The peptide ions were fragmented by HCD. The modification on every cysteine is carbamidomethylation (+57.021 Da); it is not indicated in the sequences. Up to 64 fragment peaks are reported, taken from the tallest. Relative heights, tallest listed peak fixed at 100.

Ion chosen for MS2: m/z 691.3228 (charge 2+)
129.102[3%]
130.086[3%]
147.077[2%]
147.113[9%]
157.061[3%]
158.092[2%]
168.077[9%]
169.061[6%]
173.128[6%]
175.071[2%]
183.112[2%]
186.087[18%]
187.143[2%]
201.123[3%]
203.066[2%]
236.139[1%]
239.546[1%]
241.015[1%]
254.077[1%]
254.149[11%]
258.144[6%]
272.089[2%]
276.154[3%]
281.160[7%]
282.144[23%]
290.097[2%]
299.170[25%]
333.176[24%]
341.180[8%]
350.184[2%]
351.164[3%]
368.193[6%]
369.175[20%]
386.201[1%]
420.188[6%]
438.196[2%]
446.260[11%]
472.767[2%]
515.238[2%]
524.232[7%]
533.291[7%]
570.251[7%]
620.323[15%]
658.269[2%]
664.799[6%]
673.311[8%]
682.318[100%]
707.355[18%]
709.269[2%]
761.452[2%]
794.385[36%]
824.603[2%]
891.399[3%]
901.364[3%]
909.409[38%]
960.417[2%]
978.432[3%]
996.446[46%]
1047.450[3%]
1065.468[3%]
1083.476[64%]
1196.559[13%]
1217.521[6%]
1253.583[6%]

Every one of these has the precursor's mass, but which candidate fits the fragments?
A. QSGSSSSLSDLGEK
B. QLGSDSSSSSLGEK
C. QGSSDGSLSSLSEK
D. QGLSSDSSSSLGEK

D - QGLSSDSSSSLGEK. Matched b and y ion counts: 5 for A, 13 for B, 5 for C and 16 for D.

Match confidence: firm, 99%
Peak annotations:
147.113: y1+ +K
276.154: y2+ +E
333.176: y3+ +G
446.260: y4+ +L
533.291: y5+ +S
620.323: y6+ +S
707.355: y7+ +S
794.385: y8+ +S
909.409: y9+ +D
996.446: y10+ +S
1083.476: y11+ +S
1196.559: y12+ +L
1253.583: y13+ +G
186.087: b2+ +QG
299.170: b3+ +L
386.201: b4+ +S
129.102: y1-H2O+
130.086: y1-NH3+
258.144: y2-H2O+
891.399: y9-H2O+
978.432: y10-H2O+
1065.468: y11-H2O+
168.077: b2-H2O+
169.061: b2-NH3+
281.160: b3-H2O+
282.144: b3-NH3+
368.193: b4-H2O+
369.175: b4-NH3+
570.251: b6-H2O+
658.269: b7-NH3+
1217.521: b13-H2O+
158.092: a2+
682.318: parent-H2O++
147.077: internal SS-CO
157.061: internal SS-H2O
173.128: internal LS-CO
175.071: internal SS
183.112: internal LS-H2O
201.123: internal LS
203.066: internal SD
272.089: internal SSD-H2O
290.097: internal SSD